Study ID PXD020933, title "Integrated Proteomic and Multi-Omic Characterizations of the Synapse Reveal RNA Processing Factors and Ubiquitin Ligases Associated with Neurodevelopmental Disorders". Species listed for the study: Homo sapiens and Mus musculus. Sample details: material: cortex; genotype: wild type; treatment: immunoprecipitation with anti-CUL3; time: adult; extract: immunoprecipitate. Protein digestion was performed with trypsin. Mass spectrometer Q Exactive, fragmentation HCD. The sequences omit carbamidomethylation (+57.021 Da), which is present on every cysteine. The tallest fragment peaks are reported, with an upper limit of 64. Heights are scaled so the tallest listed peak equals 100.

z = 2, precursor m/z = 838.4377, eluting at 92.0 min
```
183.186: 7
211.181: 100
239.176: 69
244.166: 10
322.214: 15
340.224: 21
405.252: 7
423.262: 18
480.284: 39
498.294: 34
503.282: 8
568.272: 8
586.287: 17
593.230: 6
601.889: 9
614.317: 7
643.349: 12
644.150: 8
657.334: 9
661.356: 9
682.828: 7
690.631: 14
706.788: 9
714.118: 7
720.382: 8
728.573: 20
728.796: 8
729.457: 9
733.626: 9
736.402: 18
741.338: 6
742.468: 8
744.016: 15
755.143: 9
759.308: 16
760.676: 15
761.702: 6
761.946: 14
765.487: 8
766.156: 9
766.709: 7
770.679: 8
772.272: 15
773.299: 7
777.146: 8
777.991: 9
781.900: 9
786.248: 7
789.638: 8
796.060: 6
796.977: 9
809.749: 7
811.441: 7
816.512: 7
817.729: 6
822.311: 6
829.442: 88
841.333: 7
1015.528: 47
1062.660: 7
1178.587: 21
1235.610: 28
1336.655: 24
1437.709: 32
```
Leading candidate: (+26)-VLTTGYWPTQSATPK - 0.85; something else - 0.15
Mods: an acetaldehyde adduct on the N-terminus
Calculated monoisotopic mass: 1674.8617 Da
Error: -0.5 ppm
Explained intensity: 60%
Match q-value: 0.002
Neutral mass: 1674.861 Da
Order not fixed by the main ion series: V1-L2, P8-Q10, S11-T13, P14-K15
Annotated peaks: 211.181 = a2 | 239.176 = b2 | 244.166 = y2 | 322.214 = b3-H2O | 340.224 = b3 | 423.262 = b4-H2O | 480.284 = b5-H2O | 498.294 = b5 | 503.282 = y5 | 586.287 = internal-PTQSAT | 614.317 = y6-NH3 | 643.349 = b6-H2O | 661.356 = b6 | 811.441 = y8-H2O | 829.442 = y8 | 1015.528 = y9 | 1178.587 = y10 | 1235.610 = y11 | 1336.655 = y12 | 1437.709 = y13